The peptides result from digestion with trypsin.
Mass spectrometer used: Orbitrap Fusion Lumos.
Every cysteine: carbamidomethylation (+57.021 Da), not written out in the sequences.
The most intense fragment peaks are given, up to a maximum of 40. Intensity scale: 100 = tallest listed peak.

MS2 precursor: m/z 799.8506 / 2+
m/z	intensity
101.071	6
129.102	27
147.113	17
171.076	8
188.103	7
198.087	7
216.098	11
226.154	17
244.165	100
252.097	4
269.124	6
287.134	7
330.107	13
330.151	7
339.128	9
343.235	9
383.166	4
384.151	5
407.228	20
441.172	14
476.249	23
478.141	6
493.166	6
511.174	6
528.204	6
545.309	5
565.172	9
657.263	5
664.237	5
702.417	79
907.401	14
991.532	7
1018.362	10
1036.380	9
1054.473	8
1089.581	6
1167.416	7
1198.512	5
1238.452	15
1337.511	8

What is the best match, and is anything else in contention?
#1 QSANGSFSCDMAVPK (prob. 99%)

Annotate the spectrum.
101.071 a1+; 129.102 y1-H2O+; 147.113 y1+; 188.103 a2+; 198.087 b2-H2O+; 216.098 b2+; 226.154 y2-H2O+; 244.165 y2+; 269.124 b3-H2O+; 287.134 b3+; 343.235 y3+; 383.166 b4-H2O+; 384.151 b4-NH3+; 441.172 b5-NH3+; 478.141 CDMA internal; 528.204 b6-NH3+; 545.309 y5+; 907.401 y8+; 1036.380 b10-H2O+; 1054.473 y9+; 1167.416 b11-H2O+; 1198.512 y11+; 1238.452 b12-H2O+; 1337.511 b13-H2O+